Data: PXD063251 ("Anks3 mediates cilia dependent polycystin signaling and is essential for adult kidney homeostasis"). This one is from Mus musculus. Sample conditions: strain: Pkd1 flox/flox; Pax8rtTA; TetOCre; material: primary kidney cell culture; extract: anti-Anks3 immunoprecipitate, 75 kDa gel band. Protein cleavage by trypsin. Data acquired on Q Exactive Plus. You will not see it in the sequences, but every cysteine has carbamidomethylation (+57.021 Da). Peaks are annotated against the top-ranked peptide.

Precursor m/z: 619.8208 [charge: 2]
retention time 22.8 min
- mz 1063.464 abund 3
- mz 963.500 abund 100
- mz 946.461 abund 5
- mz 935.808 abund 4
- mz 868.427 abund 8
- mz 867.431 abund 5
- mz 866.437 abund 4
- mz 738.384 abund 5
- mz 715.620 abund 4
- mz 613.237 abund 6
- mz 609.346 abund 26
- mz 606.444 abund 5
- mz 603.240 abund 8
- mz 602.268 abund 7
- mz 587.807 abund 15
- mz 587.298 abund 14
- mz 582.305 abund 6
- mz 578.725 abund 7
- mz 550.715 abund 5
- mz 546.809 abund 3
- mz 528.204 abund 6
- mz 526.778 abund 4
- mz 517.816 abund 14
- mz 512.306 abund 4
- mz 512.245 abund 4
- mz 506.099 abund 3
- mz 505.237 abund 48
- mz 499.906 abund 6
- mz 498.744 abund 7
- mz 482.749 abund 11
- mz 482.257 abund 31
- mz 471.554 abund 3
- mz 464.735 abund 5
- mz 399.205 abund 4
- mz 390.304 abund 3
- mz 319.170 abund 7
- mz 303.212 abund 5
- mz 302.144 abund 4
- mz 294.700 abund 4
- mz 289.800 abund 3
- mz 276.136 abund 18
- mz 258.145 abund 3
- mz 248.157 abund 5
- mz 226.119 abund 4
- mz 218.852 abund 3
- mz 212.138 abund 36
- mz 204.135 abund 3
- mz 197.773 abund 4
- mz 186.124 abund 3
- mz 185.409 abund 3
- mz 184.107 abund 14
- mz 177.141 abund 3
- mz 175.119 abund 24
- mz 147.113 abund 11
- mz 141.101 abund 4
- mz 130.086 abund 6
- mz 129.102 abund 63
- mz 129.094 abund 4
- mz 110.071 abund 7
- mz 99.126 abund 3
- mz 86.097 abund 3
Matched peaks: imm L/I (86.097), imm H (110.071), y1 (175.119), b2-CH4SO (212.138), b2 (276.136), y3 (399.205), y8^2 (482.257), y5 (609.346), y6 (738.384), y7 (866.437), y8-NH3 (946.461), y8 (963.500)
Proposed sequence: M(+15.99)KPQEPIHSR
Match probability: 0.99
Other candidates: none found
Modified residues: oxidation on M1 | Formula: C52H87N17O16S | Explained intensity: 41% | Bonds covered: 6 of 9 | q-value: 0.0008 | Measured neutral mass: 1237.627 Da | Residues the ladder does not order: M1-K2, P6-I7, H8-S9